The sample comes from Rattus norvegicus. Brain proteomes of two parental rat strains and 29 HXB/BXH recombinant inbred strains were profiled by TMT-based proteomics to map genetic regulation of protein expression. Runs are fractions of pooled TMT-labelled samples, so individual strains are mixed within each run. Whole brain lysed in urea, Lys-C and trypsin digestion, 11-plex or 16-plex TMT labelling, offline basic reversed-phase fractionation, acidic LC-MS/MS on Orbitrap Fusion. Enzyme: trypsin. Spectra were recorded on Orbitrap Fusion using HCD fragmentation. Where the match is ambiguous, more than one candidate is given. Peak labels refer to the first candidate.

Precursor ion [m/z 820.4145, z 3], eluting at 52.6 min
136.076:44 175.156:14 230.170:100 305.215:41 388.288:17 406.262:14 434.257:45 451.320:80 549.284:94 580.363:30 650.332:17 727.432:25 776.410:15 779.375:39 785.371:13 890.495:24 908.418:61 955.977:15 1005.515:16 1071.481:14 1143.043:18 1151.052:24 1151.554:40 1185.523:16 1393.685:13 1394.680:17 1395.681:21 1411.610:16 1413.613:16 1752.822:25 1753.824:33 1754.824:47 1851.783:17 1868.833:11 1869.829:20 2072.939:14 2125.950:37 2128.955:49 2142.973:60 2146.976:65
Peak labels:
* 451.32 = y1
* 580.36 = y2
* 727.43 = y3
* 890.50 = y4
* 1005.52 = y5
* 776.41 = y9^2
* 955.98 = y12^2
* 434.26 = b1
* 549.28 = b2
* 650.33 = b3
* 779.38 = b4
* 908.42 = b5
* 1071.48 = b6
* 1185.52 = b7
* 785.37 = b10^2
* 406.26 = a1
* 136.08 = imm(Y)
* 305.22 = whole tag
Matches:
  (+304.21)-EDTEEYNLRDYFEK(+304.21) [0.99]
Modified residues: a TMTpro tag on the N-terminus and a TMTpro tag on K14
Molecular formula: C97[13C]14H165N21[15N]4O37
Monoisotopic mass: 2458.2149 Da
Mass error: +2.7 ppm
Intensity explained: 47%
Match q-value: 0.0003
Measured neutral mass: 2458.222 Da